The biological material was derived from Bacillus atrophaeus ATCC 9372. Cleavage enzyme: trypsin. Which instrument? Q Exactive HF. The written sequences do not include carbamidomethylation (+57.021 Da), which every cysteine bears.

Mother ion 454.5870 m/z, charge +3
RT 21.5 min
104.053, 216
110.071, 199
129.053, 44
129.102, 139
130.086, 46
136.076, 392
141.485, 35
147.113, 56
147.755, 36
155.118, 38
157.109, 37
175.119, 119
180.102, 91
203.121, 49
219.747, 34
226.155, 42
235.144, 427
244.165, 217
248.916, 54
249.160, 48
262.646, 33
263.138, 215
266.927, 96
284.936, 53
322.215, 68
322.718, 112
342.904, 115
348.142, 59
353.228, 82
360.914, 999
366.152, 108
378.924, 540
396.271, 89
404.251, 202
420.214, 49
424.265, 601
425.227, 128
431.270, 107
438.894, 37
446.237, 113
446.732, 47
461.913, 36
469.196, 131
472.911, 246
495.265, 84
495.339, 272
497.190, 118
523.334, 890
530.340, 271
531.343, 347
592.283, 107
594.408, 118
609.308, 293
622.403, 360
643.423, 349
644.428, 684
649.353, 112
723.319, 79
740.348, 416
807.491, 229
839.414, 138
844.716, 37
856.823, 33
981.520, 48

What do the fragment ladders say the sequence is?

The precursor sits at m/z 454.5870 with charge 3+, so the neutral mass is 1360.739 Da.

y-ion series, C-terminus onward, starting at 19.018 (water plus a proton):
y1 147.113: +128.095 = K
y2 244.165: +97.052 = P
y4 495.265: +251.100 = a gap (could be H + N, in either order)
y5 609.308: +114.043 = N
y6 740.348: +131.040 = M
y7 839.414: +99.066 = V
MH+ exceeds the last y ion by 522.33, corresponding to a gap of unknown composition

b ladder, starting at 1.007 for a proton, read from the N-terminus:
b 353.228: +352.221 = a gap of unknown composition
b 424.265: +71.037 = A
b 523.334: +99.069 = V
b 622.403: +99.069 = V
b 981.520: +359.117 = a gap of unknown composition
Last b ion to whole peptide (MH+, less water): 362.22 = a gap of unknown composition

Joining the ladders at b 981.520 and y 495.265: 114.03 = N
Joining the ladders at b 981.520 and y 244.165: 137.07 = H

Putting the steps together: [352.221]AVVMNNHPK. This is not a full sequence.

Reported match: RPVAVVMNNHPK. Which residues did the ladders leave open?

352.221 = RPV (calculated 352.222)
Whole peptide: calculated 1360.740 Da, measured 1360.739.

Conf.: 99%
Ions assigned: 104.05: imm(M), 110.07: imm(H), 129.10: y(1)-H2O, 130.09: y(1)-NH3, 147.11: y(1), 226.16: y(2)-H2O, 244.17: y(2), 353.23: b(3), 366.15: internal NNH, 396.27: a(4), 420.21: y(7)++, 424.27: b(4), 495.27: y(4), 495.34: a(5), 497.19: internal MNNH, 523.33: b(5), 592.28: y(5)-NH3, 594.41: a(6), 609.31: y(5), 622.40: b(6), 723.32: y(6)-NH3, 740.35: y(6), 839.41: y(7), 981.52: b(9)